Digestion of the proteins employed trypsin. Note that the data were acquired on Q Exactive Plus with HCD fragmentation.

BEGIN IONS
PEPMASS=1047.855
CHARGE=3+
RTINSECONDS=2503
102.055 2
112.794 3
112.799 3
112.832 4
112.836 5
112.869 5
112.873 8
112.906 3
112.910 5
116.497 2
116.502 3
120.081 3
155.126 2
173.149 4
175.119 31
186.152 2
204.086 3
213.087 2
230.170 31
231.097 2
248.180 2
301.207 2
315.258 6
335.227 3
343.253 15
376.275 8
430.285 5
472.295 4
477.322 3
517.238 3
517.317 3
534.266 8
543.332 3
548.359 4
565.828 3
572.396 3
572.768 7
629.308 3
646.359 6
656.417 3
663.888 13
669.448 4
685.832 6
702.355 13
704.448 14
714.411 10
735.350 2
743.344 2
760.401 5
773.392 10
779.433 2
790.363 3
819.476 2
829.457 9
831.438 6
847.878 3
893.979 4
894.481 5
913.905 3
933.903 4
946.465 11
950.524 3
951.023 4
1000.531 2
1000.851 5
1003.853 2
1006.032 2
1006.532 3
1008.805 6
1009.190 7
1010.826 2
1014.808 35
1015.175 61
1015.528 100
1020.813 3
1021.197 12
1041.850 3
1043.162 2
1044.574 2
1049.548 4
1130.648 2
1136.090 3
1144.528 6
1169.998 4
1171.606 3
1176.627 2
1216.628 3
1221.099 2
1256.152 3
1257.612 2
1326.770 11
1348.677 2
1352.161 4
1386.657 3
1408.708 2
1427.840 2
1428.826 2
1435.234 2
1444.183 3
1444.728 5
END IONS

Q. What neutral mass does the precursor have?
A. By the relation M = (m/z − 1.00728) × 3, M is 3140.543 Da.

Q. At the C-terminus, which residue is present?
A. It is arginine (R).

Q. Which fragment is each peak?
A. y(1) 175.119; y(4) 534.266; y(6) 702.355; y(7) 773.392; y(8) 1130.648; y(8)²⁺ 565.828; y(10) 1326.770; y(10)²⁺ 663.888; y(11)²⁺ 714.411; y(13)²⁺ 829.457; y(14)²⁺ 893.979; y(15)²⁺ 950.524; b(1) 343.253; b(2) 430.285; b(3) 517.317; b(4) 646.359; b(5) 760.401; b(6) 831.438; b(7) 946.465; y(4)-NH3 517.238; y(16)-H2O²⁺ 1006.032; y(16)-NH3²⁺ 1006.532; y(17)-H3PO4²⁺ 1049.548; b(9)-H3PO4 1144.528; b(10)-H3PO4 1257.612; b(11)-H3PO4 1386.657; b(17)-H3PO4²⁺ 1136.090; b(18)-H3PO4²⁺ 1171.606; b(23)-H3PO4²⁺ 1435.234; a(1) 315.258; precursor-H2O³⁺ 1041.850; int(ET-H2O) 213.087; int(ET) 231.097; imm(E) 102.055; imm(F) 120.081; tag ion 230.170; y(14)²⁺ isotope 894.481; y(15)²⁺ isotope 951.023

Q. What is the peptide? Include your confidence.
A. [TMT6plex]-LSSENADS[Phospho]EIETETPVK[TMT6plex]APAPFDR - confident, 99%

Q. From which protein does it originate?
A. Vitellogenin 2 (vtg2, Q1MTC4), residues 947 to 970.

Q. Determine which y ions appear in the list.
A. y1, y4, y6, y7, y8, y10, y11, y13, y14 and y15.

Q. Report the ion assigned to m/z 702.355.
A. m/z 702.355 represents y(6), namely the last 6 residues (PAPFDR), charge 1+.